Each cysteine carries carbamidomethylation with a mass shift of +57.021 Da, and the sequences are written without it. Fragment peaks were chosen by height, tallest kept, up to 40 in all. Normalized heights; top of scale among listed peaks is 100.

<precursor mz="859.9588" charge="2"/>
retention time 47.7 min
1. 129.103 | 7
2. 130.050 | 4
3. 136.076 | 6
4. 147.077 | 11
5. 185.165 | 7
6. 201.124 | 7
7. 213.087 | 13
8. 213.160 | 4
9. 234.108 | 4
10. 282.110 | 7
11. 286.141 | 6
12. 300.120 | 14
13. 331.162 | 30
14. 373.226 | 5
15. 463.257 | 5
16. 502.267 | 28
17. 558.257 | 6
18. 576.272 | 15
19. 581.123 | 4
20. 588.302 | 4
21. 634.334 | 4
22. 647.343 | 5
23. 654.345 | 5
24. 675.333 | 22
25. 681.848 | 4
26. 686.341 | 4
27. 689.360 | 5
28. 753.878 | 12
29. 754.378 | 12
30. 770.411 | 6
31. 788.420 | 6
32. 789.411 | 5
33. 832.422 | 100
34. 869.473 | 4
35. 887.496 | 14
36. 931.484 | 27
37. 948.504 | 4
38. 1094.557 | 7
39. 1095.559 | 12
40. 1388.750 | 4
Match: LVPDSLYVPFKEPSQ (confidence 90%)
Mods: none; Theoretical neutral mass: 1717.8927 Da; Precursor error: +6.0 ppm; Protein's organism: Homo sapiens; Order taken from the database: L1-V2, P3-L6, P9-F10, K11-E12
Explained peaks: 130.050 y(1)-NH3; 136.076 Y immonium; 147.077 y(1); 185.165 a(2); 201.124 int SL; 213.087 int PD; 213.160 b(2); 234.108 y(2); 282.110 int PDS-H2O; 300.120 int PDS; 331.162 y(3); 373.226 int PFK; 463.257 int SLYV; 502.267 int PFKE; 576.272 int PDSLY; 588.302 y(5); 675.333 int PDSLYV; 753.878 y(13)++; 754.378 y(13)++ iso1; 770.411 b(7)-H2O; 788.420 b(7); 832.422 y(7); 869.473 b(8)-H2O; 887.496 b(8); 931.484 y(8); 1094.557 y(9); 1388.750 b(12)

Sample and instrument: Sample species: Homo sapiens. Fragmentation by HCD.